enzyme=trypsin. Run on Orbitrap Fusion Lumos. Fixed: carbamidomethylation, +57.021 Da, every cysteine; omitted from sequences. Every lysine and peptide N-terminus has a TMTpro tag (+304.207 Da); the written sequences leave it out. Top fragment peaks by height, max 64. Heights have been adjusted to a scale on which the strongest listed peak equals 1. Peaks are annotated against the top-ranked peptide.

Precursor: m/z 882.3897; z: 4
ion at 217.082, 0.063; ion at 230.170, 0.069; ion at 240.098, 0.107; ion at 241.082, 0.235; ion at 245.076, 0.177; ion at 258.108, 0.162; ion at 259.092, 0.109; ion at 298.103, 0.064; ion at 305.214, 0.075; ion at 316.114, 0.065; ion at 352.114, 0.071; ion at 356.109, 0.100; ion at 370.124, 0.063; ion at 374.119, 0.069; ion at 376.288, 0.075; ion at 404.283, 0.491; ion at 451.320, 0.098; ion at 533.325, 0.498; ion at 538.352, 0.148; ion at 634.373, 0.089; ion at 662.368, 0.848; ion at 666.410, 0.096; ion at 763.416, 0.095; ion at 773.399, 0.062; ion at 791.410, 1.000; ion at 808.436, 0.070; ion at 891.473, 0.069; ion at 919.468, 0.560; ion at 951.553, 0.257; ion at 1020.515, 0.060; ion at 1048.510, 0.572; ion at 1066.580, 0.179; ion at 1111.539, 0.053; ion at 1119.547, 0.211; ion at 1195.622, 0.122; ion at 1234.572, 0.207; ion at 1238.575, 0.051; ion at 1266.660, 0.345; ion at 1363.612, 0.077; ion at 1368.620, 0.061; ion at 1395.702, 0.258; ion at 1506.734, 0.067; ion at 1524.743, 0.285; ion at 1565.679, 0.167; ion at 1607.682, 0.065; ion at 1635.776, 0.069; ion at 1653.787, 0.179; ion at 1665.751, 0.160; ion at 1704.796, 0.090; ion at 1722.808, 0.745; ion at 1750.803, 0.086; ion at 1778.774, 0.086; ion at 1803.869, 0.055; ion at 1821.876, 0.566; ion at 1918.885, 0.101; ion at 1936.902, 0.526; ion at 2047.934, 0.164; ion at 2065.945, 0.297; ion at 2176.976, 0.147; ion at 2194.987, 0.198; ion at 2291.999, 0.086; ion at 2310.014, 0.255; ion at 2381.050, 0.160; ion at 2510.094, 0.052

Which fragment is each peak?
y1: 451.320
y2: 538.352
y4: 666.410
y6: 951.553
y7: 1066.580
y8: 1195.622
y9: 1266.660
y10: 1395.702
y11: 1524.743
y12: 1653.787
b1: 404.283
b2: 533.325
b3: 662.368
b4: 791.410
b5: 919.468
b6: 1048.510
b7: 1119.547
b8: 1234.572
b9: 1363.612
b11: 1607.682
y11-H2O: 1506.734
y12-H2O: 1635.776
y13-H3PO4: 1722.808
y14-H3PO4: 1821.876
y15-H3PO4: 1936.902
y16-H3PO4: 2065.945
y17-H3PO4: 2194.987
y18-H3PO4: 2310.014
y19-H3PO4: 2381.050
y20-H3PO4: 2510.094
b4-H2O: 773.399
a1: 376.288
a3: 634.373
a4: 763.416
a5: 891.473
a6: 1020.515
internal DE-CO: 217.082
internal EQ-H2O: 240.098
internal EE-H2O: 241.082
internal DE: 245.076
internal EQ: 258.108
internal EE: 259.092
internal EAD-H2O: 298.103
internal EAD: 316.114
internal DEE-H2O: 356.109
internal DEE: 374.119
cleaved tag: 305.214

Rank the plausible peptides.
VEEEQEADEEDVS[+79.9663]EEEAEDREGASK
Reliability: 99%

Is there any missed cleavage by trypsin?
No cut occurred after R20, so the count is 1.